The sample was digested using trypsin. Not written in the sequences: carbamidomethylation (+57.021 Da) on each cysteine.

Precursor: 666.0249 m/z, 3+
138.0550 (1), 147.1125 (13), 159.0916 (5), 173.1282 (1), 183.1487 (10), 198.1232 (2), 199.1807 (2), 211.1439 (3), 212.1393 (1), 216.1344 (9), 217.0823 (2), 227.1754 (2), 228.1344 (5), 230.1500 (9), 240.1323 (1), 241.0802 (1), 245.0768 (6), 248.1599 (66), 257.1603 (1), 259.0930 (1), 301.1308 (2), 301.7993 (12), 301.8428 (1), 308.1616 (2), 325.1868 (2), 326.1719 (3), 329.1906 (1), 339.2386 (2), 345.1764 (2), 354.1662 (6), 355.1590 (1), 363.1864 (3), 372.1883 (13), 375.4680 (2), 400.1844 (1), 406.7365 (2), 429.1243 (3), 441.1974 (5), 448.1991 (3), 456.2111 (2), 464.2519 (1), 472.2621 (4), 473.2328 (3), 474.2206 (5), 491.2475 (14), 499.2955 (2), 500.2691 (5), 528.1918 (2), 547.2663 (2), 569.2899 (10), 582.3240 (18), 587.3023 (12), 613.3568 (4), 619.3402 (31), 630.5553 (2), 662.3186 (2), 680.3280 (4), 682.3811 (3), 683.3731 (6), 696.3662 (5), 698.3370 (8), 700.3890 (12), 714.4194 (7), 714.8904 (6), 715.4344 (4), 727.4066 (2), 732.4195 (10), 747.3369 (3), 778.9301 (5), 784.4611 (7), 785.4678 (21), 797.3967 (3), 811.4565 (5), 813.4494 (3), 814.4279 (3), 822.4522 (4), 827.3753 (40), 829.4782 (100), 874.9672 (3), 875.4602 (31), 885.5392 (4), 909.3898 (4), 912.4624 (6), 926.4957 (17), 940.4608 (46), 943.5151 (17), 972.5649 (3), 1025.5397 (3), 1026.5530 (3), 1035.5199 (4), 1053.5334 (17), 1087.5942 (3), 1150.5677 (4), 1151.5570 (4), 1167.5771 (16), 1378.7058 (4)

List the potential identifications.
(pyro)-QEISKEELLNPIKQDTK (high)

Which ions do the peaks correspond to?
829.4782	y7
248.1599	y2
940.4608	b8
827.3753	b7
619.3402	y5
582.3240	internal PIKQD
926.4957	y8-NH3
1053.5334	b9
943.5151	y8
1167.5771	b10
491.2475	y4
147.1125	y1
372.1883	internal KQD
569.2899	b5
183.1487	internal PI-CO
732.4195	y6
230.1500	y2-H2O
216.1344	internal SK
698.3370	b6
714.4194	y6-H2O
354.1662	b3
912.4624	a8
683.3731	internal PIKQDT
474.2206	y4-NH3
811.4565	y7-H2O
500.2691	internal KEEL
441.1974	b4
228.1344	internal LN
680.3280	b6-H2O
1035.5199	b9-H2O
1150.5677	b10-NH3
472.2621	y8^2+
326.1719	a3
363.1864	y3
874.9672	b15^2+
473.2328	y4-H2O
211.1439	internal PI
813.4494	y14-NH3^2+
339.2386	internal PIK
217.0823	internal DT
345.1764	y3-H2O
227.1754	internal LL
199.1807	internal LL-CO
325.1868	internal LNP
198.1232	internal SK-H2O
406.7365	y7-NH3^2+
241.0802	b2
259.0930	internal EE
257.1603	internal KQ